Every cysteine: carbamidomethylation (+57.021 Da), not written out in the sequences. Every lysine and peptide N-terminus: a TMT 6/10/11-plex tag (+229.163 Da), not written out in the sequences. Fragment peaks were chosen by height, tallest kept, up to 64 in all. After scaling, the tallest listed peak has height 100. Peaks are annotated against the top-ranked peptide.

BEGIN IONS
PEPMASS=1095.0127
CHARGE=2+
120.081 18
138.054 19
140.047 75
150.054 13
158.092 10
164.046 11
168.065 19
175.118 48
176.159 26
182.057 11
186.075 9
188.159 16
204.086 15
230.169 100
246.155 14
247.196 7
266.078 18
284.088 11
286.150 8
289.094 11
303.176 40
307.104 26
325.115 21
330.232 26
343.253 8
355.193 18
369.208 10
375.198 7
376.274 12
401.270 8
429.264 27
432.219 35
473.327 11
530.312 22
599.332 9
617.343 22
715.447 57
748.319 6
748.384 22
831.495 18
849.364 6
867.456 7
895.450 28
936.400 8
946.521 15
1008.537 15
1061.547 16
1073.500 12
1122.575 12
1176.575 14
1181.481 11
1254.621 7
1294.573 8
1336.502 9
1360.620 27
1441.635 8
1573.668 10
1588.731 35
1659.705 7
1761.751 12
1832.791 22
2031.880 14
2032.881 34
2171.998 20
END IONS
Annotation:
m/z 175.118: y_1
m/z 303.176: y_2
m/z 432.219: y_3
m/z 748.319: y_7
m/z 849.364: y_8
m/z 936.400: y_9
m/z 1181.481: y_11
m/z 1294.573: y_12
m/z 1441.635: y_13
m/z 1659.705: y_15
m/z 429.264: b_2
m/z 530.312: b_3
m/z 617.343: b_4
m/z 748.384: b_5
m/z 895.450: b_6
m/z 1008.537: b_7
m/z 1122.575: b_8
m/z 158.092: y_1-NH3
m/z 286.150: y_2-NH3
m/z 599.332: b_4-H2O
m/z 330.232: a_1
m/z 401.270: a_2
m/z 867.456: a_6
m/z 120.081: Imm-F
m/z 230.169: whole tag
Best candidate: QATSMFINMSTGGSDEQR (high, 99%)
Modifications: only the fixed ones | Chemical formula: C86[13C]4H146N25[15N]O33S2 | Error: +0.8 ppm | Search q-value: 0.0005 | Source protein: Uncharacterized protein (NEMVEDRAFT_v1g202784, A7RVK8) | Position in protein: 226-243 | Organism: Nematostella vectensis | Observed mass: 2188.011 Da

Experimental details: Sample organism: Nematostella vectensis. The protease used was trypsin. The experiment used Q Exactive as its mass spectrometer.